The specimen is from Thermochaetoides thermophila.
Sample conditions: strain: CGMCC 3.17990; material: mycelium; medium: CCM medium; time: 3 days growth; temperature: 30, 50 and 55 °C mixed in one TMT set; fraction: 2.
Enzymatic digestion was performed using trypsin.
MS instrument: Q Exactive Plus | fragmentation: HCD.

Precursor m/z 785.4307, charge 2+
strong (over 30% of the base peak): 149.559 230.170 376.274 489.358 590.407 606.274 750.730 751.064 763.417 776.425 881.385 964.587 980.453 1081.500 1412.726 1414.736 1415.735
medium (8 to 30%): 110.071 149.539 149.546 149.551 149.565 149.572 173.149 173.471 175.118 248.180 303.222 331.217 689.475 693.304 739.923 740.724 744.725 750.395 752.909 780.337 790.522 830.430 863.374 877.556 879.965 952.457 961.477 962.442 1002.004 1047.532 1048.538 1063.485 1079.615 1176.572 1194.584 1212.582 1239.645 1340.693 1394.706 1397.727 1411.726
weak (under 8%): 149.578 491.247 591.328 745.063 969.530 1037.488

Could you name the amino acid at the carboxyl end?
Lysine, i.e. K.

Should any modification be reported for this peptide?
The answer is yes: a TMT 6/10/11-plex tag on the N-terminus, carbamidomethylation on C2 and a TMT 6/10/11-plex tag on K10.

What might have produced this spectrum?
* (+229.16)-TC(+57.02)DSSTVTLK(+229.16) 99%

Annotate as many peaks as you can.
230.170	cleaved tag
303.222	a1
331.217	b1
376.274	y1
489.358	y2
491.247	b2
590.407	y3
606.274	b3
689.475	y4
693.304	b4
776.425	parent-H2O²⁺
780.337	b5
790.522	y5
863.374	b6-H2O
877.556	y6
881.385	b6
952.457	a7
962.442	b7-H2O
964.587	y7
980.453	b7
1063.485	b8-H2O
1079.615	y8
1081.500	b8
1176.572	b9-H2O
1194.584	b9
1239.645	y9

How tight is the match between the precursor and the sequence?
Referenced to the computed m/z of 785.4316, the error is -1.1 ppm.